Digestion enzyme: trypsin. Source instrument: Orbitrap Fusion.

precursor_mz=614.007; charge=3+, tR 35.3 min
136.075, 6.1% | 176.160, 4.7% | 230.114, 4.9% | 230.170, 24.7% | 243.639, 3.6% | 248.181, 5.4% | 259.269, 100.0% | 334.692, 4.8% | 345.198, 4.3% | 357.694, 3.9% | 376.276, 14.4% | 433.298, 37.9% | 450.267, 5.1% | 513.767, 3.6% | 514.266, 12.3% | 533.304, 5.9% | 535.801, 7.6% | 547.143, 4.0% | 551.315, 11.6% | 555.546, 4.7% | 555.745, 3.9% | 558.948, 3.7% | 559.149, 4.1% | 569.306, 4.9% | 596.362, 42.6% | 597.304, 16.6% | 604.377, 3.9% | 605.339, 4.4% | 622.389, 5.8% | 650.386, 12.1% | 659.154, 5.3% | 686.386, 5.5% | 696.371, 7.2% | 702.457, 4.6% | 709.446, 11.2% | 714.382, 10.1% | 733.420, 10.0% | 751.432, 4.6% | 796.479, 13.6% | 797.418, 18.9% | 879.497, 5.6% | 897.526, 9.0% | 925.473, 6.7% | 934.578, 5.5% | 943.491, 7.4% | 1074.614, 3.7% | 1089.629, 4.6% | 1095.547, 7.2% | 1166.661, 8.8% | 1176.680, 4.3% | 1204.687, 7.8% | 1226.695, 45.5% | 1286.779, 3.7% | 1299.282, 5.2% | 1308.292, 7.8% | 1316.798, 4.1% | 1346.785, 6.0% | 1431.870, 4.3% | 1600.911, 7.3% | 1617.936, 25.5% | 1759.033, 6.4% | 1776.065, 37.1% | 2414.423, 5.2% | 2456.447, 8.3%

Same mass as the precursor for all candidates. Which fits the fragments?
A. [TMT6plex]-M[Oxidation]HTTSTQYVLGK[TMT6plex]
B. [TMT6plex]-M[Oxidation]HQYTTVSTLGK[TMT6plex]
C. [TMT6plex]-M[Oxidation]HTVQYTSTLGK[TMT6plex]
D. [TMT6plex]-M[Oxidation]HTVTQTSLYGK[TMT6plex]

Candidate D: [TMT6plex]-M[Oxidation]HTVTQTSLYGK[TMT6plex]. Number of matched b and y ions: 3 for A, 5 for B, 6 for C and 10 for D.

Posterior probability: 99%
Peak labels: 136.08 immonium Y, 230.17 intact tag, 357.69 b4^2, 376.28 y1, 433.30 y2, 450.27 b2-64, 513.77 b7-18^2, 514.27 b2, 551.32 b3-64, 596.36 y3, 597.30 b3-18, 650.39 b4-64, 686.39 a4, 696.37 b4-18, 709.45 y4, 714.38 b4, 751.43 b5-64, 796.48 y5, 797.42 b5-18, 897.53 y6, 925.47 b6-18, 943.49 b6